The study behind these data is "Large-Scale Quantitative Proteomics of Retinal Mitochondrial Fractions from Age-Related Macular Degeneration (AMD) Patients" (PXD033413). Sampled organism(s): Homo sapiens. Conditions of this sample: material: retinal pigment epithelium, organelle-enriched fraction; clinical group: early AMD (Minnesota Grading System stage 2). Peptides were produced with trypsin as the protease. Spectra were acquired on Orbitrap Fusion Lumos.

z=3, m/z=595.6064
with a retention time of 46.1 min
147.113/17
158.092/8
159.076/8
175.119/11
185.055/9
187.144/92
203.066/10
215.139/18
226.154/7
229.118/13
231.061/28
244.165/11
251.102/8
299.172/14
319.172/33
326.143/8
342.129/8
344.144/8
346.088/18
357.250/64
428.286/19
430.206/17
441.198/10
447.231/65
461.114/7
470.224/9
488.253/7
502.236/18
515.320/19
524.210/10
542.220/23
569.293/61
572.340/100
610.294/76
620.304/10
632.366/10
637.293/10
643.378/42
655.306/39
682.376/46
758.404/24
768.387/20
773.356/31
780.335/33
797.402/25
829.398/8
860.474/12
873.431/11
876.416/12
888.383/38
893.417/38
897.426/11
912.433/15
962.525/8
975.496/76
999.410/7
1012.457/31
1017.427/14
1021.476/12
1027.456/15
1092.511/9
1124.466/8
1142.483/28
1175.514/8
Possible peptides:
#1 STHSELLEDYYQSGR 99%
Chemical formula: C76H113N21O29
Calculated mass: 1783.8013 Da
Mass error: -2.2 ppm
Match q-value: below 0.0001
From protein: ATP-binding cassette sub-family D member 3 (ABCD3, P28288)
Location: 348-362
Labelled peaks:
mz,ion
610.294,y5+
447.231,y4+
655.306,b6+
888.383,y7+
319.172,y3+
1012.457,b9+
773.356,y6+
542.220,b5+
768.387,b7+
430.206,y4-NH3+
1017.427,y8+
175.119,y1+
897.426,b8+
637.293,b6-H2O+
524.210,b5-H2O+
1175.514,b10+
326.143,b3+
158.092,y1-NH3+
999.410,y8-H2O+
Likely also present: KPEDVLDDDDAGSAPLK, 3+, precursor 595.62. Ions: y1+ 147.113, b2+ 226.154, y3+ 357.250, y4+ 428.286, b4+ 470.224, y5+ 515.320, b5+ 569.293, y6+ 572.340, y7+ 643.378, b6+ 682.376, y8+ 758.404, b7+ 797.402, y9+ 873.431, b8+ 912.433, b9+ 1027.456, b10+ 1142.483